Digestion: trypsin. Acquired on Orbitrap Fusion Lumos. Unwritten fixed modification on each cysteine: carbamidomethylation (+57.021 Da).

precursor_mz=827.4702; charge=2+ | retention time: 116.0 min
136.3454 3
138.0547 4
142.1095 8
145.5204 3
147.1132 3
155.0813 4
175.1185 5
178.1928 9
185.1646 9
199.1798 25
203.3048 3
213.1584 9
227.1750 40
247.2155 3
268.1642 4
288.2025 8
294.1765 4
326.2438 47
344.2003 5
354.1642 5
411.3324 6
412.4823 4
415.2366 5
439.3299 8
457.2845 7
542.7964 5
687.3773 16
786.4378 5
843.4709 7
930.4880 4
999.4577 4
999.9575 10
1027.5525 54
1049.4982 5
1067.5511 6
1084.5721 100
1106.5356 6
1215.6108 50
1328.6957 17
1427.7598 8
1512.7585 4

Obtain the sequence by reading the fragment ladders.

In neutral form, the 2+ precursor at m/z 827.4702 has a mass of 1652.926 Da.

In the y series, reading runs from the C-terminus and begins at water plus a proton (19.018):
y1 175.1185: +156.1007 = R
y2 288.2025: +113.0840 = L/I
y(n) 687.3773: +399.1748 = residues not identified by this step
y(n) 786.4378: +99.0605 = V
y(n) 843.4709: +57.0331 = G
y(n) 1027.5525: +184.0816 = a gap that could be P + S
y(n) 1084.5721: +57.0196 = G
y(n) 1215.6108: +131.0387 = M
y(n) 1328.6957: +113.0849 = L/I
y(n) 1427.7598: +99.0641 = V
The last y ion falls 226.17 short of MH+, which corresponds to tentatively L/I + L/I

For the b series, read from the N-terminus and start from a proton (1.007):
b2 227.1750: +226.1677 = tentatively L/I + L/I
b3 326.2438: +99.0688 = V
b4 439.3299: +113.0861 = L/I

So far the sequence reads <gap 226.1677>VLMG<gap 184.0816>GV<gap 399.1748>LR, with masses in place of the unread parts. Leu and Ile weigh the same, so both are written L.

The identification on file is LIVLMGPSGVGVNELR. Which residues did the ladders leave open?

The gap of 226.1677 is LI, calculated 226.168.
The gap of 184.0816 is PS, calculated 184.085.
The gap of 399.1748 is GVNE, calculated 399.175.
The peptide's calculated mass is 1652.928 Da.

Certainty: very high
Peak assignments: [(155.0813, "int(GP)"), (175.1185, "y1+"), (185.1646, "int(IV-CO)"), (199.1798, "a2+"), (213.1584, "int(IV)"), (227.1750, "b2+"), (288.2025, "y2+"), (326.2438, "b3+"), (344.2003, "int(VLM)"), (411.3324, "a4+"), (439.3299, "b4+"), (457.2845, "int(IVLM)"), (542.7964, "y11++"), (687.3773, "y6+"), (786.4378, "y7+"), (843.4709, "y8+"), (1027.5525, "y10+"), (1067.5511, "y11-NH3+"), (1084.5721, "y11+"), (1215.6108, "y12+"), (1328.6957, "y13+"), (1427.7598, "y14+")]